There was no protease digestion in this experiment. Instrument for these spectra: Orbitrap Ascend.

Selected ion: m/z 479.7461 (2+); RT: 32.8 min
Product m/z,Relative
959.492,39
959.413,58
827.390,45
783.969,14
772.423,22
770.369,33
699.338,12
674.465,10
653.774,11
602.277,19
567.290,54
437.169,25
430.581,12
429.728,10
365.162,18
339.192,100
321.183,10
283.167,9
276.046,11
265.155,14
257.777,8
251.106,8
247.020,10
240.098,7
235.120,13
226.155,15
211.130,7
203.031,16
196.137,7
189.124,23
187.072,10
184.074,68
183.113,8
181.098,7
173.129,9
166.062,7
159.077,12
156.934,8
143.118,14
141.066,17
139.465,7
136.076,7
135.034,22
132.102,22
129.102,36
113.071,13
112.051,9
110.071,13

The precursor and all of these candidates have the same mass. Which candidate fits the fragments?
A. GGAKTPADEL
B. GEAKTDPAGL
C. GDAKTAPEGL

B (GEAKTDPAGL).

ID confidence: 99%
Peak identities: 132.102 (y1+) | 159.077 (a2+) | 187.072 (b2+) | 189.124 (y2+) | 240.098 (b3-H2O+) | 602.277 (b6+) | 699.338 (b7+) | 770.369 (b8+) | 772.423 (y8+) | 827.390 (b9+)